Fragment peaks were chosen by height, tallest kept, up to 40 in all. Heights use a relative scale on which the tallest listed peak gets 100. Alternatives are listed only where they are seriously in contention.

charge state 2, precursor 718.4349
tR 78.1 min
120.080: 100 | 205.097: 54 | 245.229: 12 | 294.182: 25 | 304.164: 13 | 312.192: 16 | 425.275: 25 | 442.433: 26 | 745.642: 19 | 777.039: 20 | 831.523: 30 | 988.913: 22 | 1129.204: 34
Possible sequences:
1) FGVTSIPTLILFK 0.90
Modified residues: none
Elemental formula: C71H114N14O17
Theoretical neutral mass: 1434.8486 Da
Share of listed intensity explained: 66%
Protein: Thioredoxin (HMPREF9195_01176, A0AA87NT29)
Position in protein: 68-80
Measured neutral mass: 1434.855 Da
Residues whose order the peaks leave open: F1-G2, T4-I6, P7-L11, F12-K13
Marked peaks: y2 = 294.182, y7 = 831.523, b2 = 205.097, b3 = 304.164, internal-IPT = 312.192, internal-IPTL = 425.275, F immonium = 120.080

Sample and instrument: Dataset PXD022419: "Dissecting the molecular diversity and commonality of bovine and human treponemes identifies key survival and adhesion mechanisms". Conditions of this sample: material: cell pellet. Cleavage enzyme: trypsin. Tandem mass spectra were obtained on Q Exactive.